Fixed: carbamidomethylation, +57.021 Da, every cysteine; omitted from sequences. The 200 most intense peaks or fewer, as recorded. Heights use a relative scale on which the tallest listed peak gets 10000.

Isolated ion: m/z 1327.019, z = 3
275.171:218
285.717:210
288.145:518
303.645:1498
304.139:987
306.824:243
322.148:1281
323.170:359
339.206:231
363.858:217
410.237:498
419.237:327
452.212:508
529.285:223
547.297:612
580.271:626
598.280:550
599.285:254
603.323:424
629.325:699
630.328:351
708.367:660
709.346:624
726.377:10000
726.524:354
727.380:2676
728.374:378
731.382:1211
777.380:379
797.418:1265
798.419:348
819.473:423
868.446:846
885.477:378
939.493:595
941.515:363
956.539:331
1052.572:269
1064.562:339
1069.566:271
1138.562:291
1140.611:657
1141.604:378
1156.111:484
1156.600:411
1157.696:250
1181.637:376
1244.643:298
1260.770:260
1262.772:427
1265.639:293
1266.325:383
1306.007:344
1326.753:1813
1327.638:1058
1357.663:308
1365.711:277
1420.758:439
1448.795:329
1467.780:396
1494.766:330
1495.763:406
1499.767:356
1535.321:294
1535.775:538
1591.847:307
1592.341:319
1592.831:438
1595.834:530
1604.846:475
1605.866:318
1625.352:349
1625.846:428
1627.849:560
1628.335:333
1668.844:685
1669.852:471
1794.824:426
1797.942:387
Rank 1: SPHPAIQPLQAPQPAVHVQGQEPLTASM(ox)LAAAPPQEQK
Estimated confidence: fairly confident
Chemical formula: C175H280N50O54S; Monoisotopic mass: 3978.0422 Da; Explained intensity: 60%; From protein: Polyadenylate-binding protein 4 (PABPC4, Q13310); Residues: 531-568; Measured neutral mass: 3978.035 Da; Residues the ladder does not order: S1-H3, P4-I6, P8-L9, P12-Q13, P14-H17, V18-E22, P23-T25, A26-M28, P34-E36, Q37-K38
Ions assigned:
y2 275.171
y5 629.325
y6 726.377
y7 797.418
y8 868.446
y9 939.493
y10 1052.572
y13 1357.663
y16 1668.844
b3 322.148
b6 603.323
b7 731.382
b9 941.515
b10 1069.566
b11 1140.611
b13 1365.711
b17^2+ 885.477
b22^2+ 1156.111
b31^2+ 1591.847
y6-H2O 708.367
y6-NH3 709.346
b3-H2O 304.139
internal-PQP 323.170
internal-PAIQ 410.237
internal-HPAI 419.237
internal-PPQE 452.212
internal-PPQEQ 580.271
y5 isotope 630.328
y6 isotope 727.380
y7 isotope 798.419
b11 isotope 1141.604
b31^2+ isotope 1592.341
b31^2+ 2nd isotope 1592.831
y16 isotope 1669.852

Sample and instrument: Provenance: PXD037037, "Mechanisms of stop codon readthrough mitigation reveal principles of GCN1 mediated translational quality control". The study covers Caenorhabditis elegans and Homo sapiens. Digested with trypsin. Acquisition: HCD on Q Exactive HF.